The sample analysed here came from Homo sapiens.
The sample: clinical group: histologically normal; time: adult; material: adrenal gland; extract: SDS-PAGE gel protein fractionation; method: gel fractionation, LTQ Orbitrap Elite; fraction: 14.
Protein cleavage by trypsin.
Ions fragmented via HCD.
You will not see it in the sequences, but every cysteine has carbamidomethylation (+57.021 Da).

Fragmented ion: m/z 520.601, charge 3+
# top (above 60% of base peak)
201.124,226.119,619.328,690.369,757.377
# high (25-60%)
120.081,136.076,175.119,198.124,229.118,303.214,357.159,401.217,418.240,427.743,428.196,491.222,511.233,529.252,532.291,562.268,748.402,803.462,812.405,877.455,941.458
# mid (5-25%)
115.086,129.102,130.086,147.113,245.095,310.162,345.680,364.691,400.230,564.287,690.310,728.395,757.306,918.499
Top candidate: PQMATLDIASNN[Deamidated]RK (prob. 0.95)
PTMs: deamidation on N12; Elemental formula: C64H110N20O23S; Calculated mass: 1558.7773 Da; Intensity explained: 31%; Protein match: Steroid 17-alpha-hydroxylase/17,20 lyase (CYP17A1, P05093); Position in protein: 97-110; Residues whose order the peaks leave open: P1-Q2, T5-I8, S10-N11
Peak annotations: 226.119 = b_2, 357.159 = b_3, 303.214 = y_2, 428.196 = b_4, 511.233 = b_5-H2O, 418.240 = y_3, 401.217 = y_3-NH3, 198.124 = a_2, 345.680 = y_6++, 310.162 = y_5++, 400.230 = y_3-H2O, 129.102 = y_1-H2O, 147.113 = y_1, 130.086 = y_1-NH3